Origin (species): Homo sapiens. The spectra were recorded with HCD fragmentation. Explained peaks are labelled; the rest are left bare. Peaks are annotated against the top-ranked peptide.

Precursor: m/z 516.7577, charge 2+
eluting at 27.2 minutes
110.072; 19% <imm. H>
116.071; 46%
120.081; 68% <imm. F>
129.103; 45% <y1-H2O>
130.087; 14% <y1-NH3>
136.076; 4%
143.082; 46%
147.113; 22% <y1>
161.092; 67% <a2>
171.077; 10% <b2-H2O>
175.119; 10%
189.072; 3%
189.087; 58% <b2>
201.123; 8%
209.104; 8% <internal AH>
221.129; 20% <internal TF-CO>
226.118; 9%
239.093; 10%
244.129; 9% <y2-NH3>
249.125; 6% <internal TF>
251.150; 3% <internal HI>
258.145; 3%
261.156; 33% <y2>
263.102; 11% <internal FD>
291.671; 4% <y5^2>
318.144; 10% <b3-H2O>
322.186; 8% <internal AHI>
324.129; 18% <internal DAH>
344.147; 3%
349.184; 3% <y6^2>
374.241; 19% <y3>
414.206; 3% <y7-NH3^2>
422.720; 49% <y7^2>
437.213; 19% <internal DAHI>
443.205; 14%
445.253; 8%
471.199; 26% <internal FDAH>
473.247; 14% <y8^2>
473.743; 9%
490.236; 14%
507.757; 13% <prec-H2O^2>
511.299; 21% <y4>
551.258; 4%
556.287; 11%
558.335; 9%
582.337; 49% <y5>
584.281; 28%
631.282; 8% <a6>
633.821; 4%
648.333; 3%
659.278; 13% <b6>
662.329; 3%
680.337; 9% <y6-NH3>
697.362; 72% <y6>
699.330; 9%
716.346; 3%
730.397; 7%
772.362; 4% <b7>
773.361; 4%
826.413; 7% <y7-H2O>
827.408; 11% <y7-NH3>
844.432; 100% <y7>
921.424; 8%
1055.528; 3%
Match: STFDAHINK
Conf.: secure
Other contenders: -
Mods: none
Mass error: -2.7 ppm
Protein match: Protein kinase C theta type (PRKCQ, Q04759)
Residues: 58-66
Protein's organism: Homo sapiens
Precursor neutral mass: 1031.501 Da